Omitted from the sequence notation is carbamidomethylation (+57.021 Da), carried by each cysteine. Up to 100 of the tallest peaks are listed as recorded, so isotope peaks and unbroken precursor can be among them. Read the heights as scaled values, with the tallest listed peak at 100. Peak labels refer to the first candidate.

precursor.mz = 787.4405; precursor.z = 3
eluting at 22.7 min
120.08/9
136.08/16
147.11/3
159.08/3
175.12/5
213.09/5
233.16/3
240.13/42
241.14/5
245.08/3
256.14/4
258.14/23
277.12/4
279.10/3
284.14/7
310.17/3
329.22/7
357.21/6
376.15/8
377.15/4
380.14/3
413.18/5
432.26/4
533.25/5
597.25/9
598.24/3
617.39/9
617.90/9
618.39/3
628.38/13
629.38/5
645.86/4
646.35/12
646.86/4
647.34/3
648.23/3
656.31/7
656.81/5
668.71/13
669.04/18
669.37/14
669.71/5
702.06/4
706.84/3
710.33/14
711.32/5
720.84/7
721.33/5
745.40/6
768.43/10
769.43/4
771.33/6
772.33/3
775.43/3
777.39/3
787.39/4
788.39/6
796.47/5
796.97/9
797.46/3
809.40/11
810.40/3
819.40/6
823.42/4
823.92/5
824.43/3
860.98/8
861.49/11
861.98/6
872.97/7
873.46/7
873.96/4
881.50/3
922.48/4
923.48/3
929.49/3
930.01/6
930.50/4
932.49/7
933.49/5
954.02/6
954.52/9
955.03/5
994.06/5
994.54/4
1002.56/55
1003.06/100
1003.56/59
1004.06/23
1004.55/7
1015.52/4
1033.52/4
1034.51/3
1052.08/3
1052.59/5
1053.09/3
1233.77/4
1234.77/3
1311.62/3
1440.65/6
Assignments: 147.11: y1, 1233.77: y10, 617.39: y10++, 796.47: y14++, 860.98: y15++, 954.02: y16++, 1002.56: y17++, 1052.08: y18++, 159.08: b2, 258.14: b3, 357.21: b4, 994.06: y17-NH3++, 240.13: b3-H2O, 329.22: a4, 413.18: int PWE, 241.14: b3-H2O 13C, 617.90: y10++ 13C, 796.97: y14++ 13C, 861.49: y15++ 13C, 861.98: y15++ 13C2, 954.52: y16++ 13C, 955.03: y16++ 13C2, 1003.06: y17++ 13C, 1003.56: y17++ 13C2, 1004.06: y17++ 13C3, 1234.77: y10 13C
Peptide: ASVVPWETAADVRLHLQQVLK (good, 90%)
Monoisotopic mass: 2359.3012 Da | Error: -0.7 ppm | Explained intensity: 50% | From protein: Phosphoethanolamine/phosphocholine phosphatase (PHOSPHO1, Q8TCT1) | Protein positions: 245-265 | Measured neutral mass: 2359.300 Da | Residues the ladder does not order: A1-S2, T8-D11, V12-L20

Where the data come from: organism=Homo sapiens. The peptides result from digestion with trypsin. MS/MS fragmentation: HCD.